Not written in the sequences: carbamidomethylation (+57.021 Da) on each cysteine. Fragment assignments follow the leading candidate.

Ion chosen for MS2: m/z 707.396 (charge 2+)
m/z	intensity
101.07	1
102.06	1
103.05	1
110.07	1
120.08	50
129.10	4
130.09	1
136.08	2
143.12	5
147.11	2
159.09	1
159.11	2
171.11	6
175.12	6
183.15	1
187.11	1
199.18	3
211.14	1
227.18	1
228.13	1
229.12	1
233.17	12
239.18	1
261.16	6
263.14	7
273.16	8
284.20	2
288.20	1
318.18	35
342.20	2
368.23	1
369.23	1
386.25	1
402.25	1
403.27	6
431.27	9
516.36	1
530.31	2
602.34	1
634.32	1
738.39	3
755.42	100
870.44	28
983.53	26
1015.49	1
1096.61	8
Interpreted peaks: imm Q 101.07, imm F 120.08, a2 143.12, b2 171.11, y1 175.12, II-CO internal 199.18, II internal 227.18, NL internal 228.13, ID internal 229.12, LF-CO internal 233.17, LF internal 261.16, y2 288.20, b3 318.18, IID internal 342.20, y3 402.25, a4 403.27, b4 431.27, y4 530.31, y6-NH3 738.39, y6 755.42, y7 870.44, y8 983.53, y9 1096.61
Proposed peptide: GLFIIDPQQNLR [0.99]
Molecular formula: C64H104N18O18
Explained intensity: 87%
Bonds covered: 9 of 11

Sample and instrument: Sample source (organism): Trypanosoma brucei. Proteolytic enzyme: trypsin. Tandem mass spectra were obtained on Q Exactive. Fragment m/z values are singly charged equivalents where a charge could be assigned, and as recorded otherwise.